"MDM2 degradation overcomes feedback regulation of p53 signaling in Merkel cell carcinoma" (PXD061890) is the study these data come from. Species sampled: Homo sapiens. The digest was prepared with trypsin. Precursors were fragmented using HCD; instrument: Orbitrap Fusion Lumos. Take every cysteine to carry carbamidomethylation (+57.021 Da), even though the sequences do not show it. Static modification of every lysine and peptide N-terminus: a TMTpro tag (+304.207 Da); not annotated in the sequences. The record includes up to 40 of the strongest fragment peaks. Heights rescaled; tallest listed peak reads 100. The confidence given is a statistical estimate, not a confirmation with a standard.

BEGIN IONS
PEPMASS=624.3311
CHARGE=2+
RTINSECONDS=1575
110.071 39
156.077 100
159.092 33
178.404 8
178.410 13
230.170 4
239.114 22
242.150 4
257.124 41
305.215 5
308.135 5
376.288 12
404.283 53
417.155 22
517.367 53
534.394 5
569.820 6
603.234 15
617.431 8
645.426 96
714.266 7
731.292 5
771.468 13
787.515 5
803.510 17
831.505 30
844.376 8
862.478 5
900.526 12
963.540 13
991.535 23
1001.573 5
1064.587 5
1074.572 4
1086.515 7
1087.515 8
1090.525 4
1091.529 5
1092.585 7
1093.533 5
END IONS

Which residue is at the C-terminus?
Histidine, symbol H.

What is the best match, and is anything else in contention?
VIQWCTH
Confidence: very high, 99%

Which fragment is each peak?
y1 +H 156.077, y2 +T 257.124, y3 +C 417.155, y4 +W 603.234, y5 +Q 731.292, y6 +I 844.376, b1 +V 404.283, b2 +I 517.367, b3 +Q 645.426, b4 +W 831.505, b5 +C 991.535, b6 +T 1092.585, y2-H2O 239.114, y5-NH3 714.266, b6-H2O 1074.572, a1 376.288, a3 617.431, a4 803.510, a5 963.540, a6 1064.587, int(IQ) 242.150, imm(H) 110.071, imm(W) 159.092, cleaved tag 305.215

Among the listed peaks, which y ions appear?
y1, y2, y3, y4, y5 and y6.